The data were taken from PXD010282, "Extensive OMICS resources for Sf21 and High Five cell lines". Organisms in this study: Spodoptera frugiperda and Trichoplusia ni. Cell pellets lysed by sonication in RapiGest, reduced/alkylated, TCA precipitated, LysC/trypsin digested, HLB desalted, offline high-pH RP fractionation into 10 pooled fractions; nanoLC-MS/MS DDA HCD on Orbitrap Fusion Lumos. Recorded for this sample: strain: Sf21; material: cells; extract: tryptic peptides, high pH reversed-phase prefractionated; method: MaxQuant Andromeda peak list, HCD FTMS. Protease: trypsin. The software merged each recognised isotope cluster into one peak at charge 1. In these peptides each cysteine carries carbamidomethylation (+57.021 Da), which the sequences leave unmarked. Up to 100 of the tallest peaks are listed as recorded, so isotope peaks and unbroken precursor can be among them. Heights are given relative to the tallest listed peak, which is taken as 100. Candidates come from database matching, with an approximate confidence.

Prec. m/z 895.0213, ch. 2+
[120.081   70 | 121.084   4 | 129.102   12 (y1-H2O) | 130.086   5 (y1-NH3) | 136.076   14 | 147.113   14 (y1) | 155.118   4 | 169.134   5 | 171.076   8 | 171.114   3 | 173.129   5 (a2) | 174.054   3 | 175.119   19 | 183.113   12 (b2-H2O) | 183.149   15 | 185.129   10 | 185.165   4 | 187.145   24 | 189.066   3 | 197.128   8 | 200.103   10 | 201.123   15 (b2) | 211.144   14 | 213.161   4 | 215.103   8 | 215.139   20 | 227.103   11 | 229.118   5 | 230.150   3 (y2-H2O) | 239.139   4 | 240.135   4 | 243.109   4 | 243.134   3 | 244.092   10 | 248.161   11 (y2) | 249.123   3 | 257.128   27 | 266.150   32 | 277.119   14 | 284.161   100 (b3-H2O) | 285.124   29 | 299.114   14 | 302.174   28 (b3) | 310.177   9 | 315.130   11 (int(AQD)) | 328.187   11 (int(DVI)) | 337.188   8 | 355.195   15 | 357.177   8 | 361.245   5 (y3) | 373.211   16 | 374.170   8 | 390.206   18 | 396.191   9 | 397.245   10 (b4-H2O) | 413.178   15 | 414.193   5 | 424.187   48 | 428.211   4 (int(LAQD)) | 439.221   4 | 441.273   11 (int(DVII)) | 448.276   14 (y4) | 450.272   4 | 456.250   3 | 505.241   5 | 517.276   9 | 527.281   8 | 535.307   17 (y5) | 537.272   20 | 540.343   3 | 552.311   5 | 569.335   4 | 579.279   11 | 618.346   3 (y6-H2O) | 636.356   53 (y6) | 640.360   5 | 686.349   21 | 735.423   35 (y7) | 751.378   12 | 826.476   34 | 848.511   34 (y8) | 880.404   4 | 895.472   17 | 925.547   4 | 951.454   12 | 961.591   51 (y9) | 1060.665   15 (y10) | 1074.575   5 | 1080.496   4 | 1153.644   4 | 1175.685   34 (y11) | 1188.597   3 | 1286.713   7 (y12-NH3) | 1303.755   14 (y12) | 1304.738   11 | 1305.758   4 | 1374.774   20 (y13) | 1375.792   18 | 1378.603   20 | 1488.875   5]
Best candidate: LSTLAQDVIIVTSSLTK (99%)
Modifications: none | Calculated mass: 1788.0244 Da | Precursor mass error: +2.0 ppm | Bond coverage: 15 of 16 | From protein: Coatomer subunit gamma (LOC118280356, A0A2H1WIN6) | Taxon: Spodoptera frugiperda | Observed mass: 1788.028 Da